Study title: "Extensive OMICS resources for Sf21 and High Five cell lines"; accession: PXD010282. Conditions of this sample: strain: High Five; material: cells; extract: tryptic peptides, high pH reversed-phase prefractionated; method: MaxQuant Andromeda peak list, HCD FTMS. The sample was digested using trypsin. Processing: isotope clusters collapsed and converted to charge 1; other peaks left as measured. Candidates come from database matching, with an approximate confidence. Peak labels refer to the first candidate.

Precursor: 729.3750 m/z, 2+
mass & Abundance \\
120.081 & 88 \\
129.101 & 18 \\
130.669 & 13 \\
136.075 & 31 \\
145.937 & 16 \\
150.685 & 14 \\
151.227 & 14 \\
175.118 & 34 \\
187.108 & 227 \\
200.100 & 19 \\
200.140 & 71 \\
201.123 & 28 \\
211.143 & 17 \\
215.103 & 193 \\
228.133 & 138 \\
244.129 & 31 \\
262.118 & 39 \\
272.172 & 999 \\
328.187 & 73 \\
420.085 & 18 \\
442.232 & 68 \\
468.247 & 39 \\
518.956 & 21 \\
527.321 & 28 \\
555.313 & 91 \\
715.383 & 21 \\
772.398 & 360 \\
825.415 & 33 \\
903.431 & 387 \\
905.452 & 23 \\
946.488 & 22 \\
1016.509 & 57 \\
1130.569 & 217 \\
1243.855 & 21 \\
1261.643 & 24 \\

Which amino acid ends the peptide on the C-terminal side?
R = arginine.

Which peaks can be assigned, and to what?
175.118 is y_1 +R | 272.172 is y_2 +P | 715.383 is y_6 | 772.398 is y_7 +G | 903.431 is y_8 +M | 1016.509 is y_9 +L | 1130.569 is y_10 +N | 215.103 is b_2 +DV | 328.187 is b_3 +L | 442.232 is b_4 +N | 555.313 is b_5 +L | 187.108 is a_2 | 527.321 is a_5 | 200.140 is internal-LN-CO | 228.133 is internal-LN

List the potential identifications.
DVLNLMGNLTDPR
Assignment confidence: 99%

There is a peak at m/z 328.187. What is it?
m/z 328.187 is identified as b_3, representing the first 3 residues (DVL), charge 1+.

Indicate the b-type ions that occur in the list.
b2, b3, b4 and b5.

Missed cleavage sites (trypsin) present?
None present.